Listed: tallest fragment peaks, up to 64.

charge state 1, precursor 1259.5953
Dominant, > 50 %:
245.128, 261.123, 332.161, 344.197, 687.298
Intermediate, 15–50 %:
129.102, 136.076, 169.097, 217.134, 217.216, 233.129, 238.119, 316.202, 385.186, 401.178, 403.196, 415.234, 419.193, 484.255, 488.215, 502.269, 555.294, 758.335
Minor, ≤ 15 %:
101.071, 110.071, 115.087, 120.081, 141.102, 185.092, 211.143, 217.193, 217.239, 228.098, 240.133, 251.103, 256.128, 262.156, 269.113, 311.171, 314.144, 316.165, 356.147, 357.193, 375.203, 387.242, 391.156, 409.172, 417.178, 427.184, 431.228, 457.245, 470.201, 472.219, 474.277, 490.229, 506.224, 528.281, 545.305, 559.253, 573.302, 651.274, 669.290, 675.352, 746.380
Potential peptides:
1. SAPFVAPYASSY (almost certain)
Modifications: none; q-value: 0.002; Observed mass: 1258.588 Da; Residues whose order the peaks leave open: S1-P3, P7-Y8, S11-Y12
Labelled peaks: 120.081 imm F; 136.076 imm Y; 251.103 y2-18; 256.128 b3; 269.113 y2; 316.165 int APF; 332.161 int APY; 344.197 int PFV; 356.147 y3; 375.203 a4; 403.196 b4; 409.172 y4-18; 415.234 int APFV; 419.193 int PYAS; 427.184 y4; 431.228 int VAPY; 502.269 b5; 506.224 int PYASS; 545.305 a6; 555.294 b6-18; 573.302 b6; 669.290 y6-18; 675.352 int PFVAPY; 687.298 y6; 758.335 y7

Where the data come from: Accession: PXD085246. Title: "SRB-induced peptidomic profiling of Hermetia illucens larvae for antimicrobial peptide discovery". The biological material was derived from Hermetia illucens. The study looks for antimicrobial peptides that black soldier fly larvae make when challenged with the sulfate-reducing bacterium Desulfovibrio vulgaris. Fifth-instar larvae injected with D. vulgaris were compared with untreated control larvae by peptidomics, and upregulated peptides were screened as antimicrobial candidates. Conditions of this sample: material: whole larvae; time: fifth-instar larvae, 24 h after challenge; treatment: untreated control; extract: 8 M urea lysate, ultrafiltration filtrate (peptides). A protease was not used on the sample before the peptides were measured. Tandem mass spectra were obtained on Q Exactive HF-X by means of HCD fragmentation.